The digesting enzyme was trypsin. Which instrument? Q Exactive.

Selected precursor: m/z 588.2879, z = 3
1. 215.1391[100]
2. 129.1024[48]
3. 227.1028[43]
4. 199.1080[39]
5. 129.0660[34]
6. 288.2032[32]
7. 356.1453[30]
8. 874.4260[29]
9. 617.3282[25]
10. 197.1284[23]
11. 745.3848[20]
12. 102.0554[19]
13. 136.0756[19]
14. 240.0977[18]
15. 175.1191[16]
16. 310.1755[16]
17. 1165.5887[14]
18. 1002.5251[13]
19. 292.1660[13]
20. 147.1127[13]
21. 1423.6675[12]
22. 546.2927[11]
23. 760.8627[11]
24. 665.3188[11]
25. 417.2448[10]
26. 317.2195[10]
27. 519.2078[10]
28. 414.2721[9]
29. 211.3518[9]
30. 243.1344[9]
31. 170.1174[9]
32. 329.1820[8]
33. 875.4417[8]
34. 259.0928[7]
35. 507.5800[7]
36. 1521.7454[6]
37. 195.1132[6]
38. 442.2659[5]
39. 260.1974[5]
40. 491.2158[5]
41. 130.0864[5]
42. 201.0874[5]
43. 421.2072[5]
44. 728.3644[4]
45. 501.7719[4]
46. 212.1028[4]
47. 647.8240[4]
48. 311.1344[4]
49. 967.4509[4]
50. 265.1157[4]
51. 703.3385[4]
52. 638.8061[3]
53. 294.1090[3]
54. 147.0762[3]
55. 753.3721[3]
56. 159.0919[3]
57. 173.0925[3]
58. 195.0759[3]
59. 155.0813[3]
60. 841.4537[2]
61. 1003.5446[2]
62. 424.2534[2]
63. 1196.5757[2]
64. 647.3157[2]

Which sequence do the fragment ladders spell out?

The precursor, m/z 588.2879 with charge state 3+, has neutral mass 1761.842 Da.

y ions in order from the C-terminus, measured from water plus a proton (19.018):
y1 175.1191: +156.1013 = R
y2 288.2032: +113.0841 = L/I
y3 417.2448: +129.0416 = E
y4 546.2927: +129.0479 = E
y5 617.3282: +71.0355 = A
y6 745.3848: +128.0566 = Q
y7 874.4260: +129.0412 = E
y8 1002.5251: +128.0991 = K
y9 1165.5887: +163.0636 = Y
y11 1423.6675: +258.0788 = tentatively E + E
MH+ minus the last y ion: 339.18 = residues not identified by this step

Putting the steps together: [gap 339.18][gap 258.0788]YKEQAEELR. This is not a full sequence. Any L could be I.

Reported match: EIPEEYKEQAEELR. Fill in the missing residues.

EIP accounts for the 339.18 gap (calc. 339.179).
EE accounts for the 258.0788 gap (calc. 258.085).
Calculated mass 1761.842 Da; observed 1761.842 Da.

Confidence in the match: very strong, 99%
Ion assignments: y(1) at 175.1191 | y(2) at 288.2032 | y(3) at 417.2448 | y(4) at 546.2927 | y(5) at 617.3282 | y(6) at 745.3848 | y(7) at 874.4260 | y(8) at 1002.5251 | y(8)++ at 501.7719 | y(9) at 1165.5887 | y(10)++ at 647.8240 | y(11) at 1423.6675 | y(12)++ at 760.8627 | y(12)+++ at 507.5800 | b(2) at 243.1344 | y(6)-NH3 at 728.3644 | y(10)-H2O++ at 638.8061 | y(11)-H2O++ at 703.3385 | a(1) at 102.0554 | a(2) at 215.1391 | AE-CO internal at 173.0925 | PE-CO internal at 199.1080 | AE internal at 201.0874 | PE internal at 227.1028 | EE internal at 259.0928 | YK internal at 292.1660 | PEE internal at 356.1453 | EYK internal at 421.2072 | PEEY internal at 519.2078 | immonium Y at 136.0756